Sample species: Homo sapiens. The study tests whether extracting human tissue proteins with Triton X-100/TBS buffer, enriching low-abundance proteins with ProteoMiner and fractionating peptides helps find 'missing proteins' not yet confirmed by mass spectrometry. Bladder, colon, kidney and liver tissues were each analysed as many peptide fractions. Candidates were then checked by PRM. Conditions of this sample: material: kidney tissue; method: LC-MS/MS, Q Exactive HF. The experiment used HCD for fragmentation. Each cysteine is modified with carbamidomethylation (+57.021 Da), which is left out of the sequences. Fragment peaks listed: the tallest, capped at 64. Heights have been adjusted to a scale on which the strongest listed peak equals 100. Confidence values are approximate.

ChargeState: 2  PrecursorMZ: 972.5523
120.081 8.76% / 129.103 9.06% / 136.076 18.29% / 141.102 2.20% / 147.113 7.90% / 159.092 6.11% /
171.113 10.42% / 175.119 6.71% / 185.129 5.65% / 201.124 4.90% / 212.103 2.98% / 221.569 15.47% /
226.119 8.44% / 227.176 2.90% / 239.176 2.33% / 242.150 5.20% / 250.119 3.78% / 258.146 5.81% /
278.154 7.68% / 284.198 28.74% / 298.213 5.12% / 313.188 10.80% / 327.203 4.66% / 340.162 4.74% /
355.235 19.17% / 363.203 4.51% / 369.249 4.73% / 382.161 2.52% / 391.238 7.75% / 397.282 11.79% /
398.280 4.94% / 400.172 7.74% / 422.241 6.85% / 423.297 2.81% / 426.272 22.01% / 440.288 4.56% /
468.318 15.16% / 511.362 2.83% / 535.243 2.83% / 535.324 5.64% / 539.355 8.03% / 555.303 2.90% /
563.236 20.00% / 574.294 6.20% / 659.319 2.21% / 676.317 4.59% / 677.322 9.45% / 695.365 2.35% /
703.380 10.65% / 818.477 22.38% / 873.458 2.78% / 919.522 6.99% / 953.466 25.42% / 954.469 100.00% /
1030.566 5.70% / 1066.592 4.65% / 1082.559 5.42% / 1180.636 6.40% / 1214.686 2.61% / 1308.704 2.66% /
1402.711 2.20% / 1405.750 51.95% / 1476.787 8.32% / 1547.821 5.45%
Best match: AVIIAAPQNFTPSVIFQK
Confidence in the match: 99%
Chemical formula: C92H146N22O24
Calculated mass: 1943.0880 Da
Matched intensity: 40%
Backbone bonds with an ion: 13 of 17
Protein: AP-3 complex subunit beta-1 (AP3B1, O00203)
Location: 1008-1025
Taxon: Homo sapiens
Residues the ladder does not order: A1-V2, P12-V14, F16-Q17
Fragment annotation:
120.081 8.76% [immonium F] / 129.103 9.06% [y1-H2O] / 136.076 18.29% [?] / 141.102 2.20% [?] / 147.113 7.90% [y1] / 159.092 6.11% [?] /
171.113 10.42% [b2] / 175.119 6.71% [?] / 185.129 5.65% [?] / 201.124 4.90% [?] / 212.103 2.98% [?] / 221.569 15.47% [?] /
226.119 8.44% [?] / 227.176 2.90% [?] / 239.176 2.33% [?] / 242.150 5.20% [?] / 250.119 3.78% [?] / 258.146 5.81% [y2-NH3] /
278.154 7.68% [?] / 284.198 28.74% [b3] / 298.213 5.12% [internal-IIA] / 313.188 10.80% [?] / 327.203 4.66% [?] / 340.162 4.74% [internal-PQN] /
355.235 19.17% [?] / 363.203 4.51% [?] / 369.249 4.73% [internal-IIAA] / 382.161 2.52% [?] / 391.238 7.75% [?] / 397.282 11.79% [b4] /
398.280 4.94% [?] / 400.172 7.74% [?] / 422.241 6.85% [y3] / 423.297 2.81% [?] / 426.272 22.01% [?] / 440.288 4.56% [?] /
468.318 15.16% [b5] / 511.362 2.83% [a6] / 535.243 2.83% [?] / 535.324 5.64% [y4] / 539.355 8.03% [b6] / 555.303 2.90% [?] /
563.236 20.00% [?] / 574.294 6.20% [?] / 659.319 2.21% [?] / 676.317 4.59% [?] / 677.322 9.45% [?] / 695.365 2.35% [?] /
703.380 10.65% [y12 2+] / 818.477 22.38% [y7] / 873.458 2.78% [?] / 919.522 6.99% [y8] / 953.466 25.42% [?] / 954.469 100.00% [?] /
1030.566 5.70% [?] / 1066.592 4.65% [y9] / 1082.559 5.42% [?] / 1180.636 6.40% [y10] / 1214.686 2.61% [?] / 1308.704 2.66% [y11] /
1402.711 2.20% [?] / 1405.750 51.95% [y12] / 1476.787 8.32% [y13] / 1547.821 5.45% [y14]